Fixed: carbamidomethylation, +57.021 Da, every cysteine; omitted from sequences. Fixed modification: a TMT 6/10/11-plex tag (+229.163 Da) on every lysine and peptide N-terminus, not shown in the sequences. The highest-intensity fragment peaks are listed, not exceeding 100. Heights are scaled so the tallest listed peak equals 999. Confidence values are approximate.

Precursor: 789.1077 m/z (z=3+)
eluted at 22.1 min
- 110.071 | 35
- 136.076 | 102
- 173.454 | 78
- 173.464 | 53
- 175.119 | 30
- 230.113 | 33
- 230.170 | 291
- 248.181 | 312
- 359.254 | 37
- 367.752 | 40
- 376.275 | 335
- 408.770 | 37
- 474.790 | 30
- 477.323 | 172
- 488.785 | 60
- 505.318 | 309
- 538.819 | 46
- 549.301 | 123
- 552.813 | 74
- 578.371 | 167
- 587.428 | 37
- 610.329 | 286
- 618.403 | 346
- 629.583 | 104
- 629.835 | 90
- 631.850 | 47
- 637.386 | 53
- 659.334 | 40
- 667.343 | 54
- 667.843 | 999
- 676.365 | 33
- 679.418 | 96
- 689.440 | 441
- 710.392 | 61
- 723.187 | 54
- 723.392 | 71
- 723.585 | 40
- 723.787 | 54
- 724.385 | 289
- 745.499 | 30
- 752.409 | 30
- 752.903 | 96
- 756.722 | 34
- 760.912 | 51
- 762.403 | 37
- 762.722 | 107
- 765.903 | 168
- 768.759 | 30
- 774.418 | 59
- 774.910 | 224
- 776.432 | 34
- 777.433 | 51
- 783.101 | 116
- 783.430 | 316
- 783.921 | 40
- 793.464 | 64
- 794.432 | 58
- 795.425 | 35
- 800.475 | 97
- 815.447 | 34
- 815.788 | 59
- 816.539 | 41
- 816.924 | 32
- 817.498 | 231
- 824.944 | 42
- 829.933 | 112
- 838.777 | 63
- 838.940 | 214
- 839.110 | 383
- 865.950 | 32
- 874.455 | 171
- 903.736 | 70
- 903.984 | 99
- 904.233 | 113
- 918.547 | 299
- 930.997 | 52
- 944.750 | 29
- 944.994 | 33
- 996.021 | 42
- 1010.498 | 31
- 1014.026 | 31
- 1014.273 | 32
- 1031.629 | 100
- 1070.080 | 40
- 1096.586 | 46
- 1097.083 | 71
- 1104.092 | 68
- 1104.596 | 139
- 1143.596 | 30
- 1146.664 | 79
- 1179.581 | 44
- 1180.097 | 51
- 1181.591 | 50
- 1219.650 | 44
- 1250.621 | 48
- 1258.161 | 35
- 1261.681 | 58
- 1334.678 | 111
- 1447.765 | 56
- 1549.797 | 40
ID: KSAACQDDLTQALEK
Confidence: 99%
Elemental formula: C92[13C]12H176N23[15N]3O33S
Precursor error: +3.6 ppm
Intensity explained: 58%
Bond coverage: 13 of 14
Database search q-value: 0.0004
Organism: Homo sapiens
Ion assignments: 667.843 b8++ | 689.440 y4 | 618.403 y3 | 376.275 y1 | 783.430 parent-NH3+++ | 505.318 y2 | 918.547 y6 | 230.170 tag ion | 724.385 b9++ | 610.329 b7++ | 817.498 y5 | 774.910 b10++ | 838.940 b11++ | 874.455 b12++ | 765.903 b10-H2O++ | 783.101 parent-H2O+++ | 829.933 b11-H2O++ | 1334.678 b8 | 1031.629 y7 | 800.475 y5-NH3 | 1146.664 y8 | 552.813 b6++ | 488.785 b5++ | 1261.681 y9 | 1447.765 b9 | 930.997 b13++ | 1219.650 b7 | 816.539 b4 | 659.334 b8-NH3++ | 359.254 y1-NH3 | 587.428 b1 | 408.770 b4++ | 230.113 int TQ | 865.950 b12-NH3++ | 745.499 b3

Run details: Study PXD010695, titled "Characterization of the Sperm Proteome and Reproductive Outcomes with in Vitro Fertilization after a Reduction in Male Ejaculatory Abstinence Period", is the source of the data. The biological material was derived from Homo sapiens. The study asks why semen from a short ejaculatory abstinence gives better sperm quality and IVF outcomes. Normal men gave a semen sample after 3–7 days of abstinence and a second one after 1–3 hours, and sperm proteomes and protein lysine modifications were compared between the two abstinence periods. Peptides were produced with trypsin as the protease. Acquisition details: instrument Orbitrap Fusion, fragmentation HCD.